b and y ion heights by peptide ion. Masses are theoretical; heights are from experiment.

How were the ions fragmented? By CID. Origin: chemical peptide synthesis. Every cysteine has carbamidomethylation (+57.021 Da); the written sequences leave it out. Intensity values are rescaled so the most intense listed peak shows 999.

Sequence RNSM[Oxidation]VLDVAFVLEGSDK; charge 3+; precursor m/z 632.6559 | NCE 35
253.1130 ... 4 = b4(2+)
262.1397 ... 75 = y2
268.1216 ... 5 = y5(2+)
271.1513 ... 7 = b2
302.6472 ... 14 = b5(2+)
349.1718 ... 189 = y3
358.1833 ... 11 = b3
359.1892 ... 57 = b6(2+)
374.1978 ... 12 = y7(2+)
406.1932 ... 619 = y4
416.7027 ... 46 = b7(2+)
447.7320 ... 151 = y8(2+)
466.2369 ... 345 = b8(2+)
483.2505 ... 55 = y9(2+)
501.7555 ... 493 = b9(2+)
505.2188 ... 42 = b4
535.2358 ... 583 = y5
575.2897 ... 445 = b10(2+)
590.2982 ... 73 = y11(2+)
604.2872 ... 147 = b5
624.8239 ... 524 = b11(2+)
646.8403 ... 13 = y12(2+)
648.3199 ... 518 = y6
681.3659 ... 694 = b12(2+)
696.3745 ... 47 = y13(2+)
717.3712 ... 73 = b6
745.8872 ... 999 = b13(2+)
747.3883 ... 616 = y7
774.3979 ... 374 = b14(2+)
813.4082 ... 10 = y15(2+)
817.9140 ... 251 = b15(2+)
832.3982 ... 221 = b7
870.4296 ... 6 = y16(2+)
875.4274 ... 119 = b16(2+)
894.4567 ... 425 = y8
931.4666 ... 89 = b8
965.4938 ... 162 = y9
1002.5037 ... 160 = b9
1064.5623 ... 17 = y10
1149.5721 ... 53 = b10
1179.5892 ... 32 = y11
1248.6405 ... 19 = b11

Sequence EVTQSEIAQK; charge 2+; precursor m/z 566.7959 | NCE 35
229.1183 ... 116 = b2
275.1714 ... 141 = y2
330.1660 ... 44 = b3
338.1872 ... 1 = y6(2+)
346.2085 ... 608 = y3
402.2165 ... 138 = y7(2+)
452.7404 ... 929 = y8(2+)
458.2245 ... 55 = b4
459.2926 ... 395 = y4
502.2746 ... 20 = y9(2+)
545.2566 ... 57 = b5
588.3351 ... 316 = y5
674.2991 ... 47 = b6
675.3672 ... 999 = y6
787.3832 ... 112 = b7
803.4258 ... 198 = y7
858.4203 ... 52 = b8
904.4734 ... 523 = y8
986.4789 ... 100 = b9
1003.5419 ... 6 = y9

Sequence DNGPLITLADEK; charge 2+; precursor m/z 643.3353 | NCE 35
230.0771 ... 72 = b2
276.1554 ... 76 = y2
287.0986 ... 32 = b3
338.6792 ... 6 = y6(2+)
384.1514 ... 14 = b4
391.1823 ... 153 = y3
395.2213 ... 3 = y7(2+)
462.2195 ... 174 = y4
497.2354 ... 47 = b5
500.2897 ... 217 = y9(2+)
528.8004 ... 274 = y10(2+)
575.3035 ... 208 = y5
585.8219 ... 71 = y11(2+)
610.3195 ... 293 = b6
676.3512 ... 999 = y6
711.3672 ... 18 = b7
789.4352 ... 233 = y7
824.4512 ... 50 = b8
895.4883 ... 74 = b9
902.5193 ... 36 = y8
999.5721 ... 218 = y9
1010.5153 ... 69 = b10
1056.5935 ... 237 = y10
1139.5579 ... 123 = b11